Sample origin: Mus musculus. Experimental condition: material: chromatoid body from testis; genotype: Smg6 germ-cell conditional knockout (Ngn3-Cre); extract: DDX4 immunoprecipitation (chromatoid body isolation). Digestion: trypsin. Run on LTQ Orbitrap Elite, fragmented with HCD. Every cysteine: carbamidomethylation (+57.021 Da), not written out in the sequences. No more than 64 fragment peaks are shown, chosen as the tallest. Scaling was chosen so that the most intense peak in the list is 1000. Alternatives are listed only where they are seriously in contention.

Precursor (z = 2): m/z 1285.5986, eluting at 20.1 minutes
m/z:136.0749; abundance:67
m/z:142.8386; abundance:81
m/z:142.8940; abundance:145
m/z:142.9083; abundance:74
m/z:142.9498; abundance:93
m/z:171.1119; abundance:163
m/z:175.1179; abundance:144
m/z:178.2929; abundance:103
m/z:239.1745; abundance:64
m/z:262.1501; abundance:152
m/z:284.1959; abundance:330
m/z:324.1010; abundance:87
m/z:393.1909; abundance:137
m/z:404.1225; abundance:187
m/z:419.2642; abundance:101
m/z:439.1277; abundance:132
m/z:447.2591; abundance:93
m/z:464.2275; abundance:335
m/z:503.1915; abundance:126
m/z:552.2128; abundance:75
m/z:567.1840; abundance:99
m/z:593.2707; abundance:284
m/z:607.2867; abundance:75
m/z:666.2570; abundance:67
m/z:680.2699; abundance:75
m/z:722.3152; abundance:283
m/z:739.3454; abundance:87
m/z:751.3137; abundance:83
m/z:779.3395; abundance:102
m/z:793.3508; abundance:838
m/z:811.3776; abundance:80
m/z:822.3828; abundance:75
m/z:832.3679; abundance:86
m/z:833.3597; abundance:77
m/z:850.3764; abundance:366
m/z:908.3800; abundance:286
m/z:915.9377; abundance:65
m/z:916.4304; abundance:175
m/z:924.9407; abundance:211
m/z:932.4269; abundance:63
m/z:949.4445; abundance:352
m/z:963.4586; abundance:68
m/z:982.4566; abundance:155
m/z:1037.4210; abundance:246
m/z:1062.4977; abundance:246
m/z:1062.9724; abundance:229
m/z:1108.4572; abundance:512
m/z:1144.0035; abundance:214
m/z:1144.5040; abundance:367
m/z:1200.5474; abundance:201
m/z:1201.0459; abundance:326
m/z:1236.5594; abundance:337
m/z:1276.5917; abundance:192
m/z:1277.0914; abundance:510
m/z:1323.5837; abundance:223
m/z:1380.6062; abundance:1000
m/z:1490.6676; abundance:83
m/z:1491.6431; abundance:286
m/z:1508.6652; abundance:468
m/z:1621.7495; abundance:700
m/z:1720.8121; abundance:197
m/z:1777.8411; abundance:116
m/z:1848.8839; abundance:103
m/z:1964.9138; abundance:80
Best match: VALYCDQVLQGSKAEDAEEAMSR - near certain
PTMs: only the fixed ones | Formula: C106H172N30O40S2 | Calculated mass: 2569.1789 Da | Explained intensity: 88% | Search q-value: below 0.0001 | Taxon: Mus musculus | Observed mass: 2569.183 Da | Order not shown by the fragments: V1-A2
Peak annotations:
* 136.0749 = Imm-Y
* 171.1119 = b2+
* 175.1179 = y1+
* 262.1501 = y2+
* 284.1959 = b3+
* 324.1010 = internal YC
* 393.1909 = y3+
* 404.1225 = internal CDQ
* 419.2642 = a4+
* 439.1277 = internal YCD
* 447.2591 = b4+
* 464.2275 = y4+
* 503.1915 = internal CDQV
* 552.2128 = internal LYCD
* 567.1840 = internal YCDQ
* 593.2707 = y5+
* 607.2867 = b5+
* 722.3152 = b6+
* 793.3508 = y7+
* 811.3776 = y15++
* 822.3828 = a7+
* 832.3679 = b7-H2O+
* 833.3597 = b7-NH3+
* 850.3764 = b7+
* 908.3800 = y8+
* 915.9377 = b17-H2O++
* 916.4304 = b17-NH3++
* 924.9407 = b17++
* 932.4269 = b8-NH3+
* 949.4445 = b8+
* 982.4566 = y18++
* 1037.4210 = y9+
* 1108.4572 = y10+
* 1144.0035 = y20++
* 1144.5040 = y20++ 13C
* 1200.5474 = y21++
* 1201.0459 = y21++ 13C
* 1236.5594 = y11+
* 1276.5917 = parent-H2O++
* 1277.0914 = parent-NH3++
* 1323.5837 = y12+
* 1380.6062 = y13+
* 1490.6676 = y14-H2O+
* 1491.6431 = y14-NH3+
* 1508.6652 = y14+
* 1621.7495 = y15+
* 1720.8121 = y16+
* 1777.8411 = b16+
* 1848.8839 = b17+